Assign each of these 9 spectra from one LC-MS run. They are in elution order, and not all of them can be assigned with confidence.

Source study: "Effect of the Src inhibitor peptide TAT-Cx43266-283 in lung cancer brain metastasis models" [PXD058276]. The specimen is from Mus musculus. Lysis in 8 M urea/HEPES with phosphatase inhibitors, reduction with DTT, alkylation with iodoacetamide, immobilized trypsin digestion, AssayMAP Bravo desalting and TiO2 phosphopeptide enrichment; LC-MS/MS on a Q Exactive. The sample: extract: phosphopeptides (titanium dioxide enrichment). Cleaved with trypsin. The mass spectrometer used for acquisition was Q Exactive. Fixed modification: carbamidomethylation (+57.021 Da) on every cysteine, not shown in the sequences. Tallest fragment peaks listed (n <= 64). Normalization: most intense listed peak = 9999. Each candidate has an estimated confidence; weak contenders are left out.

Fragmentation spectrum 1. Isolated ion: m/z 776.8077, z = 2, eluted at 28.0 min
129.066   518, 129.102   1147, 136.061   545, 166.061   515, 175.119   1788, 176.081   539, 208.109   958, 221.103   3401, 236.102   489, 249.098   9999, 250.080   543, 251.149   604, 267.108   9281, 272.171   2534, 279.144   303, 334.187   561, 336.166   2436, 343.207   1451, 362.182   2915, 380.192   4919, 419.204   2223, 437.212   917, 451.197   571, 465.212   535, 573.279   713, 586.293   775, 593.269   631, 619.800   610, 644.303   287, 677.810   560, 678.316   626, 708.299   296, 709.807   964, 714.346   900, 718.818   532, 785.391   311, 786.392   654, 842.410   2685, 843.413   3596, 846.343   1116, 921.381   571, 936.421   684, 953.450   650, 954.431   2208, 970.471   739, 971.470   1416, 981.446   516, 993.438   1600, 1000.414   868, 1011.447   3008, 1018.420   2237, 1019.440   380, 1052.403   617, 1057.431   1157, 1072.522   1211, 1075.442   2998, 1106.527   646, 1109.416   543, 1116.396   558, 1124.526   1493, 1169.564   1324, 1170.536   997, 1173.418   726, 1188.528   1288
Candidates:
- EHLGPGSS[Phospho]QEM[Oxidation]ER - strong
- EHLGPGS[Phospho]SQEM[Oxidation]ER - very weak
Calculated mass: 1551.6025 Da
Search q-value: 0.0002
Observed mass: 1551.601 Da
Order not fixed by the main ion series: E1-H2, P5-S7, Q9-E10, M11-E12
Peak assignments (best match): {"175.119": "y1+", "451.197": "y3+", "708.299": "y5+", "1116.396": "y9+", "1173.418": "y10+", "267.108": "b2+", "380.192": "b3+", "437.212": "b4+", "678.316": "b7+", "644.303": "y5-CH4SO+", "921.381": "y8-H3PO4+", "1018.420": "y9-H3PO4+", "1052.403": "y9-CH4SO+", "1075.442": "y10-H3PO4+", "1188.528": "y11-H3PO4+", "249.098": "b2-H2O+", "362.182": "b3-H2O+", "419.204": "b4-H2O+", "573.279": "b6-H2O+", "251.149": "int(HL)"}

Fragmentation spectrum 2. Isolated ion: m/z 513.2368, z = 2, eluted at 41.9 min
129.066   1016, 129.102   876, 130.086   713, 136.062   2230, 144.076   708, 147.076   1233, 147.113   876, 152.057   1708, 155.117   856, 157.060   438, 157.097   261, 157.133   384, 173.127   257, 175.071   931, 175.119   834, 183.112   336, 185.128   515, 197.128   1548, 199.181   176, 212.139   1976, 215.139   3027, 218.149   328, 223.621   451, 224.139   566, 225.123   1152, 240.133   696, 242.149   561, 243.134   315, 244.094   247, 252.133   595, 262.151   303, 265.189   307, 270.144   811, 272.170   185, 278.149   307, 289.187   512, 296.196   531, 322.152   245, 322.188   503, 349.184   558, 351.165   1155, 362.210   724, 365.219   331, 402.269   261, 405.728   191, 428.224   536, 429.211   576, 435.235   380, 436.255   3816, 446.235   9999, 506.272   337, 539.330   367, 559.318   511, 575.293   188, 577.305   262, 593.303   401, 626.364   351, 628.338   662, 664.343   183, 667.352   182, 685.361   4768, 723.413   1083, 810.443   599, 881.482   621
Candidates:
- ELGS[Phospho]LPSSR - very strong
Calculated mass: 1024.4590 Da
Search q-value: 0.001
Observed mass: 1024.459 Da
Order not fixed by the main ion series: E1-L2, G3-S4
Peak assignments: {"175.119": "y1+", "262.151": "y2+", "349.184": "y3+", "446.235": "y4+", "223.621": "y4++", "559.318": "y5+", "243.134": "b2+", "428.224": "y4-H2O+", "429.211": "y4-NH3+", "628.338": "y6-H3PO4+", "685.361": "y7-H3PO4+", "225.123": "b2-H2O+", "215.139": "a2+", "147.076": "int(SS-CO)", "157.060": "int(SS-H2O)", "175.071": "int(SS)"}

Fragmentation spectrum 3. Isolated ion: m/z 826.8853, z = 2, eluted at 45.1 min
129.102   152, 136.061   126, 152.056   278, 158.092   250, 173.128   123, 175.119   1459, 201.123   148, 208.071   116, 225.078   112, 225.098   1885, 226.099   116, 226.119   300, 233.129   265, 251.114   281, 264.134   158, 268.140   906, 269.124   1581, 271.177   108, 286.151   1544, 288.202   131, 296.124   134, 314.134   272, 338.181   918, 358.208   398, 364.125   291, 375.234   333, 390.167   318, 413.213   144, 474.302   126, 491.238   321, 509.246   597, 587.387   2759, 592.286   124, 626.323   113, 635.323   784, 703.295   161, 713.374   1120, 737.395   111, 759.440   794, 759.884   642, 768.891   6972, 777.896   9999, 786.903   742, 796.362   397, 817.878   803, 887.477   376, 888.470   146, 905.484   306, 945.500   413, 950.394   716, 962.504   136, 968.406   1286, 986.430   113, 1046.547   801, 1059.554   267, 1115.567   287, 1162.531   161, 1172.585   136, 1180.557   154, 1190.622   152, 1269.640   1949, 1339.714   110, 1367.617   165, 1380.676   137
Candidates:
- ERPGS[Phospho]TGEGDLVSLR - very strong
Calculated mass: 1651.7567 Da
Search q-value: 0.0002
Observed mass: 1651.756 Da
Order not fixed by the main ion series: E1-R2, P3-S5, G9-D10
Peak assignments: {"175.119": "y1+", "288.202": "y2+", "375.234": "y3+", "474.302": "y4+", "587.387": "y5+", "759.440": "y7+", "888.470": "y8+", "945.500": "y9+", "1046.547": "y10+", "1367.617": "y13+", "286.151": "b2+", "158.092": "y1-NH3+", "271.177": "y2-NH3+", "358.208": "y3-NH3+", "1115.567": "y11-H3PO4+", "1172.585": "y12-H3PO4+", "1269.640": "y13-H3PO4+", "635.323": "y13-H3PO4++", "713.374": "y14-H3PO4++", "268.140": "b2-H2O+", "269.124": "b2-NH3+", "509.246": "b5-H3PO4+", "796.362": "b8-H3PO4+", "968.406": "b10-H3PO4+", "1180.557": "b12-H3PO4+", "1380.676": "b14-H3PO4+", "777.896": "parent-H3PO4++", "817.878": "parent-H2O++", "173.128": "int(SL-CO)", "201.123": "int(SL)"}

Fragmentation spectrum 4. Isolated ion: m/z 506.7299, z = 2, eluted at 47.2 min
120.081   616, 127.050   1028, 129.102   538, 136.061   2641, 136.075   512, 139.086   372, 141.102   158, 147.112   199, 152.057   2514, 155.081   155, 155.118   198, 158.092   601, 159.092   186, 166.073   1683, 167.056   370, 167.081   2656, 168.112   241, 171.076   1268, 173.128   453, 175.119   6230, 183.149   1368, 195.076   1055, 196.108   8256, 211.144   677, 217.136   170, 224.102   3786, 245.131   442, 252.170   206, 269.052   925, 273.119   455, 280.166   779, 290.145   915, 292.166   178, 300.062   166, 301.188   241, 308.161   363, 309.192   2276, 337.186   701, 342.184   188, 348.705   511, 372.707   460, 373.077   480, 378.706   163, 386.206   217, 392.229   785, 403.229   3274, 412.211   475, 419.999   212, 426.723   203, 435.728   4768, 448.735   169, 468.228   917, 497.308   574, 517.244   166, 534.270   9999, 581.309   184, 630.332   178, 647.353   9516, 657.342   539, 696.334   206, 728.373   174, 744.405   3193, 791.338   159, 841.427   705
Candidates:
- TS[Phospho]PLMLDR - strong
- T[Phospho]SPLMLDR - very weak
Calculated mass: 1011.4460 Da
Observed mass: 1011.445 Da
Order not fixed by the main ion series: T1-S2
Peak assignments (best match): {"175.119": "y1+", "290.145": "y2+", "403.229": "y3+", "534.270": "y4+", "647.353": "y5+", "744.405": "y6+", "372.707": "y6++", "269.052": "b2+", "158.092": "y1-NH3+", "273.119": "y2-NH3+", "386.206": "y3-NH3+", "517.244": "y4-NH3+", "630.332": "y5-NH3+", "171.076": "b2-H3PO4+", "183.149": "int(PL-CO)", "211.144": "int(PL)", "217.136": "int(LM-CO)", "245.131": "int(LM)", "342.184": "int(PLM)"}

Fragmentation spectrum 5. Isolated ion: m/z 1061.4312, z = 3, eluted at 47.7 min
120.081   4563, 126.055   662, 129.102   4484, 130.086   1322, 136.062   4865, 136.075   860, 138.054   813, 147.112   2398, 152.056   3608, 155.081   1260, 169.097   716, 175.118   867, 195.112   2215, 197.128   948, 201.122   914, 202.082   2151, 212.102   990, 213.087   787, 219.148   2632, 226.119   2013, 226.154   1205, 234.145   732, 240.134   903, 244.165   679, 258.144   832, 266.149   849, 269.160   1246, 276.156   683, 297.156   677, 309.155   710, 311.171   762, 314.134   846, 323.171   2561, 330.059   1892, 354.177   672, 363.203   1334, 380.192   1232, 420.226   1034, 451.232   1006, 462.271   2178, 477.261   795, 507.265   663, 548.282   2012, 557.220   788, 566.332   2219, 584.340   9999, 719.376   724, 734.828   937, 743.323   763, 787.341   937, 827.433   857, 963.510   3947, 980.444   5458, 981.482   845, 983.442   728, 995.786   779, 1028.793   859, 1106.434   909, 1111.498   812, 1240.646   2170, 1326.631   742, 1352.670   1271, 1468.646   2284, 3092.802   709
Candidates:
- GGSLGCQTETDPDTQS[Phospho]PPYMGATS[Phospho]PPKDK - moderate
- GGSLGCQTETDPDTQS[Phospho]PPYMGAT[Phospho]SPPKDK - very weak
- GGSLGCQTETDPDT[Phospho]QSPPYMGATS[Phospho]PPKDK - very weak
Observed mass: 3181.272 Da
Peak assignments (best match): {"147.112": "y1+", "584.340": "y5+", "980.444": "y9+", "1111.498": "y10+", "1468.646": "y13+", "734.828": "y13++", "202.082": "b3+", "1106.434": "b11+", "129.102": "y1-H2O+", "130.086": "y1-NH3+", "566.332": "y5-H2O+", "507.265": "y10-H3PO4++", "297.156": "b4-H2O+", "354.177": "b5-H2O+", "743.323": "b8-H2O+", "240.134": "int(GSL-H2O)", "258.144": "int(GSL)", "314.134": "int(TDP)", "136.075": "imm Y"}

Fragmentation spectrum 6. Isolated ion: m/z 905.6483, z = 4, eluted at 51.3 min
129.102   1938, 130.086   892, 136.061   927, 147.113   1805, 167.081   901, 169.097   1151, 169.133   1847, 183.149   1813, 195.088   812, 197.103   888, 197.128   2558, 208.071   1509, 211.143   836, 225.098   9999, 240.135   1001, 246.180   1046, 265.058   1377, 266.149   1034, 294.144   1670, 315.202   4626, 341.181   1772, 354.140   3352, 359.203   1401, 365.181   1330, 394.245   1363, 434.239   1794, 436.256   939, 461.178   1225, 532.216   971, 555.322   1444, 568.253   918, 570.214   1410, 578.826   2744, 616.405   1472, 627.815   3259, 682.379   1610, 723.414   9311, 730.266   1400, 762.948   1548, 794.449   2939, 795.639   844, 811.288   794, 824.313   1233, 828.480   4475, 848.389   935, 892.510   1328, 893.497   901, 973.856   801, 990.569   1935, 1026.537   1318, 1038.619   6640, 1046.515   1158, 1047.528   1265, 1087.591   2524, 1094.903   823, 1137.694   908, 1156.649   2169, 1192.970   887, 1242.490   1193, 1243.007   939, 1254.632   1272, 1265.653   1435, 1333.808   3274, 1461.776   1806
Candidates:
- SHETDGGS[Phospho]AHGDEEDDGPHFEPVVPLPDKIEVK - strong
Calculated mass: 3618.5788 Da
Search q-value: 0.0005
Observed mass: 3618.564 Da
Order not fixed by the main ion series: S1-H2, T4-D5, G6-E21, P22-V23, P25-L26, P27-D28, K29-E31
Peak assignments: {"147.113": "y1+", "246.180": "y2+", "616.405": "y5+", "828.480": "y7+", "1038.619": "y9+", "1137.694": "y10+", "1333.808": "y12+", "225.098": "b2+", "354.140": "b3+", "570.214": "b5+", "129.102": "y1-H2O+", "130.086": "y1-NH3+", "723.414": "y13-NH3++", "824.313": "b9-H3PO4+", "811.288": "b16-H3PO4++", "1094.903": "b21-H3PO4++", "1192.970": "b23-H3PO4++", "1242.490": "b24-H3PO4++", "197.103": "a2+", "169.133": "int(PV-CO)", "183.149": "int(PL-CO)", "195.088": "int(HG)", "197.128": "int(PV)", "211.143": "int(PL)", "341.181": "int(PDK)", "682.379": "int(PDKIEV)"}

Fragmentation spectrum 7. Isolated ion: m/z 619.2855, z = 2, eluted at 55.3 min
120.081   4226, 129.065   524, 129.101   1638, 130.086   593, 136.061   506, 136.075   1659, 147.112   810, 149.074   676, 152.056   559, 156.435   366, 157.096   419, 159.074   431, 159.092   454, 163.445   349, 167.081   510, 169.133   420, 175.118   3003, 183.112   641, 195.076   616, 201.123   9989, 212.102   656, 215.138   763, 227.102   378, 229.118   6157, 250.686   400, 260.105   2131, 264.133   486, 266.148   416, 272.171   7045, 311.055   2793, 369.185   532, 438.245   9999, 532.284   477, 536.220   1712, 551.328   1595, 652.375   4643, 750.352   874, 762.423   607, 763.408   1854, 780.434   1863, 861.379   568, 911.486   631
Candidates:
- DLMQTLPS[Phospho]PR - very strong
Calculated mass: 1236.5574 Da
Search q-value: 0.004
Observed mass: 1236.556 Da
Order not fixed by the main ion series: D1-L2, M3-Q4, T5-L6, P7-S8
Peak assignments: {"175.118": "y1+", "272.171": "y2+", "536.220": "y4+", "750.352": "y6+", "229.118": "b2+", "438.245": "y4-H3PO4+", "551.328": "y5-H3PO4+", "652.375": "y6-H3PO4+", "780.434": "y7-H3PO4+", "861.379": "y7-NH3+", "201.123": "a2+", "215.138": "int(TL)", "260.105": "int(MQ)"}

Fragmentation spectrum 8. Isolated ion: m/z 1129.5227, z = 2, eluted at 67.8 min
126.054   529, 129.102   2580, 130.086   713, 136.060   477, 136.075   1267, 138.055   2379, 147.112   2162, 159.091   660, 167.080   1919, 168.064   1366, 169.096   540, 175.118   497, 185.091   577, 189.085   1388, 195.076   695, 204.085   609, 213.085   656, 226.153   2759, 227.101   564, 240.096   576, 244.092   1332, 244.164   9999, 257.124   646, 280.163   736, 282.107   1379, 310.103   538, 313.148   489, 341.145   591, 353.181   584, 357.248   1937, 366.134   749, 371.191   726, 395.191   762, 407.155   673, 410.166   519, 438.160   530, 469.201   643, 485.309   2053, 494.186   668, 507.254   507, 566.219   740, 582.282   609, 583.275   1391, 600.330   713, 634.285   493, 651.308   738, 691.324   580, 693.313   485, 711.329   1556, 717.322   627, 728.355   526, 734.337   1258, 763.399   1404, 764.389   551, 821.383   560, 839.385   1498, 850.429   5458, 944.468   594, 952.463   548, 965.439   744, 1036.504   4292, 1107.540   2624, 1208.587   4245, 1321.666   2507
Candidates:
- STLS[Phospho]PDQQLTAWSYDQLPK - very strong
Calculated mass: 2257.0304 Da
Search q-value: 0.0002
Observed mass: 2257.031 Da
Order not fixed by the main ion series: S1-T2, L3-P5, D6-Q8
Peak assignments: {"147.112": "y1+", "244.164": "y2+", "357.248": "y3+", "485.309": "y4+", "600.330": "y5+", "763.399": "y6+", "850.429": "y7+", "1036.504": "y8+", "1107.540": "y9+", "1208.587": "y10+", "1321.666": "y11+", "189.085": "b2+", "566.219": "b5+", "129.102": "y1-H2O+", "130.086": "y1-NH3+", "226.153": "y2-H2O+", "371.191": "b4-H3PO4+", "583.275": "b6-H3PO4+", "711.329": "b7-H3PO4+", "839.385": "b8-H3PO4+", "952.463": "b9-H3PO4+", "185.091": "int(PD-CO)", "213.085": "int(PD)", "244.092": "int(DQ)", "257.124": "int(QQ)", "341.145": "int(PDQ)", "407.155": "int(YDQ)", "469.201": "int(PDQQ)", "494.186": "int(SYDQ)", "582.282": "int(PDQQL)", "136.075": "imm Y", "159.091": "imm W"}

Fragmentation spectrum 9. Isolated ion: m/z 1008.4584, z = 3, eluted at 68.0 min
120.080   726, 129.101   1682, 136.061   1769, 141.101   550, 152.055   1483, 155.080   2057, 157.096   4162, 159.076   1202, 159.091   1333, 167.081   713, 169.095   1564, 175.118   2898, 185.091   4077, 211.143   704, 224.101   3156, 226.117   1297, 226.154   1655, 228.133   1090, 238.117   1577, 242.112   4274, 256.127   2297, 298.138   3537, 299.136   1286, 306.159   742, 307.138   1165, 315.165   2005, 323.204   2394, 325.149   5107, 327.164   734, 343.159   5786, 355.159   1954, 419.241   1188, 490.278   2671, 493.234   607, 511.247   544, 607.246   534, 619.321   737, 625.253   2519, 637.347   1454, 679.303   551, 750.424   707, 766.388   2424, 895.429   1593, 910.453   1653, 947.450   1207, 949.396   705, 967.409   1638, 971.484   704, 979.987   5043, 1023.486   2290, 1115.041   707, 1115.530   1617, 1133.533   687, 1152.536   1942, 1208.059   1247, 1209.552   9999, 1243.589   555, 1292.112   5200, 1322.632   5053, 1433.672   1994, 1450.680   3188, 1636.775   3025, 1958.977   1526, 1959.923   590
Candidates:
- SPGTPAGEGSGS[Phospho]PPKWQIGEQEFEALMR - weak
- SPGTPAGEGS[Phospho]GSPPKWQIGEQEFEALMR - weak
Observed mass: 3022.353 Da
Peak assignments (best match): {"175.118": "y1+", "306.159": "y2+", "419.241": "y3+", "490.278": "y4+", "619.321": "y5+", "766.388": "y6+", "895.429": "y7+", "1023.486": "y8+", "1152.536": "y9+", "1209.552": "y10+", "1322.632": "y11+", "1450.680": "y12+", "1636.775": "y13+", "1958.977": "y16+", "979.987": "y16++", "185.091": "b2+", "242.112": "b3+", "343.159": "b4+", "511.247": "b6+", "1433.672": "y12-NH3+", "971.484": "y16-NH3++", "1115.041": "y20-H3PO4++", "1208.059": "y22-H3PO4++", "1243.589": "y23-H3PO4++", "1292.112": "y24-H3PO4++", "167.081": "b2-H2O+", "224.101": "b3-H2O+", "325.149": "b4-H2O+", "493.234": "b6-H2O+", "679.303": "b8-H2O+", "967.409": "b12-H3PO4+", "157.096": "a2+", "315.165": "a4+", "141.101": "int(PA-CO)", "155.080": "int(PG)", "159.076": "int(GT)", "169.095": "int(PA)", "226.117": "int(PAG)", "226.154": "int(PK)", "238.117": "int(PGT-H2O)", "256.127": "int(PGT)", "323.204": "int(PPK)", "327.164": "int(GTPA)", "355.159": "int(PAGE)", "637.347": "int(PPKWQ)", "750.424": "int(PPKWQI)", "120.080": "imm F", "159.091": "imm W"}